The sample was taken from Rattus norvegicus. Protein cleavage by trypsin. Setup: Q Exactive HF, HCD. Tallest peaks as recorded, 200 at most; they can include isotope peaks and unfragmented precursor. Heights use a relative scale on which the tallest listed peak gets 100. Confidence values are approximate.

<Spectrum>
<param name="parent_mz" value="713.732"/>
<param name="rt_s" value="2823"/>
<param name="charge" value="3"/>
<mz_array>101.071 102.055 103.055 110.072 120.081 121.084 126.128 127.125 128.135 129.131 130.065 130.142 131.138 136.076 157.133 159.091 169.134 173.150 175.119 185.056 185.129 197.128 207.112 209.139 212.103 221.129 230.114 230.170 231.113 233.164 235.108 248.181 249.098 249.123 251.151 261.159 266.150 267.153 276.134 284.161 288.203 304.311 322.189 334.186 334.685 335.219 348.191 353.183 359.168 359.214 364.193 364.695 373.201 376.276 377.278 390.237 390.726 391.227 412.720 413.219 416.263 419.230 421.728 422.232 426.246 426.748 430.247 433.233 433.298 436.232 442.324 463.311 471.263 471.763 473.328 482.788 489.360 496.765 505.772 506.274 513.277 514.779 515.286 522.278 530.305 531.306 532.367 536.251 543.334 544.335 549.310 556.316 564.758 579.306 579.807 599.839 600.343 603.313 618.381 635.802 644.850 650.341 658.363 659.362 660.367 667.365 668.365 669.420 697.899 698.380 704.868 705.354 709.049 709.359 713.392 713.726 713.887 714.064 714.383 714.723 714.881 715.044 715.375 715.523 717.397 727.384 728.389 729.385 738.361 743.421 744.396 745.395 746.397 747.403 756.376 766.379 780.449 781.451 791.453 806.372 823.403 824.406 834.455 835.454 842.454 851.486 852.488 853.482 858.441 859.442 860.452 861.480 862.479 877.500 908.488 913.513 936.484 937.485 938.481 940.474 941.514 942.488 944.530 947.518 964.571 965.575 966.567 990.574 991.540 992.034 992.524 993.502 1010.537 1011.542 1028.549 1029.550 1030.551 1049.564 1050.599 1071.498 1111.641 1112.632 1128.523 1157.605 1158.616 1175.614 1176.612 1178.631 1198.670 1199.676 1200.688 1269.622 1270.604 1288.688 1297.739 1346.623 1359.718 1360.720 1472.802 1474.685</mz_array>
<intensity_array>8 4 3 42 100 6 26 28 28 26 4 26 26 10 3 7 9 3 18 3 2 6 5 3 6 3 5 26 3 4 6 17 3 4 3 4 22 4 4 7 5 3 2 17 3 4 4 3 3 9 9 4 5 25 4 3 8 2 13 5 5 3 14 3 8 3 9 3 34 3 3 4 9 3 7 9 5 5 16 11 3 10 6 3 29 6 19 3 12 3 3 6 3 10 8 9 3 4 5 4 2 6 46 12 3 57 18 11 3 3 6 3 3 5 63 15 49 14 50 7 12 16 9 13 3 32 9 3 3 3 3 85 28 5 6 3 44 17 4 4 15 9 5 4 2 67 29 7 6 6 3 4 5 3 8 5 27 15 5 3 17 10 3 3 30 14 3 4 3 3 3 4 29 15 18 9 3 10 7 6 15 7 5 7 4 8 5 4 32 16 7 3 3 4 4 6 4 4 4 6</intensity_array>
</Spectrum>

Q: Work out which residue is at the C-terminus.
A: Arginine (R).

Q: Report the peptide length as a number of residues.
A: The peptide is 17 residues long.

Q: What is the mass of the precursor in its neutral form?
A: Neutral mass = 3 × (m/z − 1.00728) = 2138.174 Da.

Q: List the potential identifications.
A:
1) [TMT6plex]-EAIDSPVSFLALHNQIR (99%)

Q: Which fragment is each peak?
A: [(175.119, "y1"), (288.203, "y2"), (416.263, "y3"), (530.305, "y4"), (667.365, "y5"), (334.186, "y5++"), (780.449, "y6"), (390.726, "y6++"), (851.486, "y7"), (426.246, "y7++"), (964.571, "y8"), (482.788, "y8++"), (1111.641, "y9"), (1198.670, "y10"), (599.839, "y10++"), (1297.739, "y11"), (697.899, "y12++"), (359.214, "b1"), (430.247, "b2"), (543.334, "b3"), (658.363, "b4"), (745.395, "b5"), (842.454, "b6"), (941.514, "b7"), (1028.549, "b8"), (1175.614, "b9"), (513.277, "y4-NH3"), (650.341, "y5-NH3"), (834.455, "y7-NH3"), (727.384, "b5-H2O"), (1010.537, "b8-H2O"), (1157.605, "b9-H2O"), (717.397, "a5"), (157.133, "internal-AI-CO"), (169.134, "internal-PV-CO"), (185.129, "internal-AI"), (197.128, "internal-PV"), (207.112, "internal-SF-CO"), (233.164, "internal-FL-CO"), (235.108, "internal-SF"), (251.151, "internal-LH"), (261.159, "internal-FL"), (266.150, "internal-SPV-H2O"), (284.161, "internal-SPV"), (322.189, "internal-ALH"), (348.191, "internal-SFL"), (419.230, "internal-SFLA"), (436.232, "internal-ALHN"), (101.071, "immonium Q"), (102.055, "immonium E"), (110.072, "immonium H"), (120.081, "immonium F"), (230.170, "intact tag"), (126.128, "reporter"), (127.125, "reporter"), (128.135, "reporter"), (129.131, "reporter"), (130.142, "reporter"), (131.138, "reporter"), (121.084, "immonium F 13C"), (267.153, "internal-SPV-H2O 13C"), (334.685, "y5++ 13C"), (391.227, "y6++ 13C"), (426.748, "y7++ 13C"), (531.306, "y4 13C"), (544.335, "b3 13C"), (600.343, "y10++ 13C"), (659.362, "b4 13C"), (660.367, "b4 13C2"), (668.365, "y5 13C"), (728.389, "b5-H2O 13C"), (746.397, "b5 13C"), (747.403, "b5 13C2"), (781.451, "y6 13C"), (835.454, "y7-NH3 13C"), (852.488, "y7 13C"), (965.575, "y8 13C"), (1011.542, "b8-H2O 13C"), (1029.550, "b8 13C"), (1030.551, "b8 13C2"), (1158.616, "b9-H2O 13C"), (1176.612, "b9 13C"), (1199.676, "y10 13C"), (1200.688, "y10 13C2")]

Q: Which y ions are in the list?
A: y1, y2, y3, y4, y5, y6, y7, y8, y9, y10, y11 and y12.

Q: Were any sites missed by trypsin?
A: None present.

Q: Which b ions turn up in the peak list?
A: b1, b2, b3, b4, b5, b6, b7, b8 and b9.

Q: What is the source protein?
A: Regulator of nonsense transcripts 1 (Upf1, A0A0U1RS25), residues 556 to 572.